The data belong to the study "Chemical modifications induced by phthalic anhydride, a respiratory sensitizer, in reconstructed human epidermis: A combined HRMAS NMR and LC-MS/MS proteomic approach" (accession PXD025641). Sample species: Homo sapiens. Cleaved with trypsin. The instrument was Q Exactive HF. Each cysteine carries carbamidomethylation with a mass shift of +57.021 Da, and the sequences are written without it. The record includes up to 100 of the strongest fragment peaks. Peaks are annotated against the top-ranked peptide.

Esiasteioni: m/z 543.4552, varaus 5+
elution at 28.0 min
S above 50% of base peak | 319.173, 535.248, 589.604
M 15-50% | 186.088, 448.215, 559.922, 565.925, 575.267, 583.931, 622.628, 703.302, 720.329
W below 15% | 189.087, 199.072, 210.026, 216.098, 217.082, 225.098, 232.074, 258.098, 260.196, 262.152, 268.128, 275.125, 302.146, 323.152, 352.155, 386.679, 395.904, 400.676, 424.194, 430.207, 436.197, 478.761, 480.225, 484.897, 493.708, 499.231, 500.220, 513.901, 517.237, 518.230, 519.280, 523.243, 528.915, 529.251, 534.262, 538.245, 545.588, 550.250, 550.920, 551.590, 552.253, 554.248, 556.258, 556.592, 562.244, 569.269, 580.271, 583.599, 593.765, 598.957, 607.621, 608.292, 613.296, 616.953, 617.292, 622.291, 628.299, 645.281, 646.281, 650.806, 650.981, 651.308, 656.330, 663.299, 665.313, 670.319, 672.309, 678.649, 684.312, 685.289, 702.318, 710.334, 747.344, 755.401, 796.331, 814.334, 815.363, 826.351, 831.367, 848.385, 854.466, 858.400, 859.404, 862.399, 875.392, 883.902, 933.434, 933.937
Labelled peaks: {"186.088": "internal-QG", "189.087": "internal-ST", "199.072": "internal-SE-H2O", "216.098": "y(4)-NH3²⁺", "217.082": "internal-SE", "225.098": "internal-HS", "262.152": "y(2)", "268.128": "y(5)²⁺", "275.125": "b(2)", "302.146": "y(3)-NH3", "319.173": "y(3)", "323.152": "y(6)-H2O²⁺", "352.155": "y(7)-NH3²⁺", "400.676": "b(7)²⁺", "424.194": "internal-HSQA", "430.207": "y(4)-H2O", "436.197": "b(8)²⁺", "448.215": "y(4)", "493.708": "b(9)²⁺", "517.237": "y(5)-H2O", "523.243": "b(14)³⁺", "535.248": "y(5)", "550.250": "b(10)²⁺", "565.925": "b(15)³⁺", "589.604": "b(16)³⁺", "593.765": "b(11)²⁺", "608.292": "y(12)-H2O²⁺", "617.292": "y(12)²⁺", "622.628": "b(17)³⁺", "645.281": "b(6)-H2O", "646.281": "y(6)-NH3", "665.313": "b(18)³⁺", "672.309": "b(12)²⁺", "702.318": "y(7)-H2O", "703.302": "y(7)-NH3", "720.329": "y(7)", "831.367": "y(8)-NH3", "848.385": "y(8)", "859.404": "y(24)³⁺", "875.392": "b(16)-NH3²⁺", "883.902": "b(16)²⁺", "933.434": "b(17)²⁺", "933.937": "b(17)²⁺ iso1"}
Peptide call: HHEASTHADISR(cit)HSQAVQGQSEGSR - 85%
Chemical formula: C108H169N41O42
Monoisotopic mass: 2712.2349 Da
Precursor error: +1.7 ppm
Matched intensity: 66%
Bond coverage: 18 of 24
Measured neutral mass: 2712.240 Da
Order not shown by the fragments: E3-H7, G19-Q20, S24-R25